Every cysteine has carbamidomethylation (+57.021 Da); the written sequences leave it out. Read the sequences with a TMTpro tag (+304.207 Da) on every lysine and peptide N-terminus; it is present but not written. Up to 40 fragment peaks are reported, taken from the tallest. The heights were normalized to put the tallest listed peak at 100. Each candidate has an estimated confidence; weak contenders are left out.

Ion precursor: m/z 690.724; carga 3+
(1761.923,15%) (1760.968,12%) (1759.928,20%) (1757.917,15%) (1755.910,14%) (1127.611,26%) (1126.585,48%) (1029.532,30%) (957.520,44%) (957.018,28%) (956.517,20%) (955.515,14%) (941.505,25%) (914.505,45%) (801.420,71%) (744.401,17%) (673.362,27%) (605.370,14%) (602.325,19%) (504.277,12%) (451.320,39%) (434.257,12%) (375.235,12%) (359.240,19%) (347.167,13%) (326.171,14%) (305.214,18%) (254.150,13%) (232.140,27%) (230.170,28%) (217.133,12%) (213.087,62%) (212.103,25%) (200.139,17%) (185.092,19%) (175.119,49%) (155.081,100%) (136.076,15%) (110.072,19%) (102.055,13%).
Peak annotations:
| m/z | ion |
|---|---|
| 175.119 | y1 |
| 375.235 | y3 |
| 504.277 | y4 |
| 434.257 | b1 |
| 605.370 | b5++ |
| 102.055 | immonium E |
| 305.214 | intact tag |
Best candidate: EKLTEVEEESIR (prob. 0.90)
Intensity explained: 12%
Bonds covered: 5 of 11
Residues whose order the peaks leave open: K2-E5, V6-E8, S10-I11

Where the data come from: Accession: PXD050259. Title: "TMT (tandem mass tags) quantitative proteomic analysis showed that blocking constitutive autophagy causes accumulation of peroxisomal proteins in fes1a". Sample organism: Arabidopsis thaliana. Sample details: material: seedlings; medium: MS solid medium. The digesting enzyme was trypsin. MS/MS on Q Exactive HF, fragmentation by HCD.